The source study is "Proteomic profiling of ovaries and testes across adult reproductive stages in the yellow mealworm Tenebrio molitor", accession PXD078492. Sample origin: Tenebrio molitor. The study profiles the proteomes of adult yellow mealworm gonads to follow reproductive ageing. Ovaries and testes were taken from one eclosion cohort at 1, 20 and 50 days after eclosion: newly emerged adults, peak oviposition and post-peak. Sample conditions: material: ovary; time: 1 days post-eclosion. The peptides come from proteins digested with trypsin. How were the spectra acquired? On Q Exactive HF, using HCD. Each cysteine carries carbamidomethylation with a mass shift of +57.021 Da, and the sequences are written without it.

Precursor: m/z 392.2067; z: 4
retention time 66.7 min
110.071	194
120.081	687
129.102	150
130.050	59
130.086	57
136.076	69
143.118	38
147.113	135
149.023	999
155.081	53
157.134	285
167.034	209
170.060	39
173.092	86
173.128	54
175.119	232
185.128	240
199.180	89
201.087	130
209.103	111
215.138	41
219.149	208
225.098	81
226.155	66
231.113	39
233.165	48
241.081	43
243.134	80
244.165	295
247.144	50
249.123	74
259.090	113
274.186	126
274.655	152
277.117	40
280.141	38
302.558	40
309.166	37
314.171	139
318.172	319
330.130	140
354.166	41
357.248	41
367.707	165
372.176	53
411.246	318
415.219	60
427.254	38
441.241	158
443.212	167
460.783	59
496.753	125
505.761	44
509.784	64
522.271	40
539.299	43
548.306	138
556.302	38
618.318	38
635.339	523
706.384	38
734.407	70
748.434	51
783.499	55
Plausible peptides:
* IAEELEFVSHHVR [99%]
Elemental formula: C70H108N20O21 | Monoisotopic mass: 1564.7998 Da | Error: -1.3 ppm | Intensity explained: 64% | Backbone bonds with an ion: 11 of 12 | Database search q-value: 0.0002 | Residues the ladder does not order: I1-A2
Identified fragments: {"Imm-H": 110.071, "Imm-F": 120.081, "a2": 157.134, "internal AE-CO": 173.092, "y1": 175.119, "b2": 185.128, "internal AE": 201.087, "internal EL-CO": 215.138, "internal FV-CO": 219.149, "internal SH": 225.098, "internal EE-H2O": 241.081, "internal EL": 243.134, "internal FV": 247.144, "internal EF-CO": 249.123, "internal EE": 259.090, "y2": 274.186, "y4^2": 274.655, "internal EF": 277.117, "y5-H2O^2": 309.166, "b3": 314.171, "y5^2": 318.172, "internal AEE": 330.130, "internal EEL-H2O": 354.166, "y6^2": 367.707, "internal EEL": 372.176, "y3": 411.246, "a4": 415.219, "y7^2": 441.241, "b4": 443.212, "y8-H2O^2": 496.753, "y8^2": 505.761, "y4": 548.306, "b5": 556.302, "y5": 635.339, "y6": 734.407}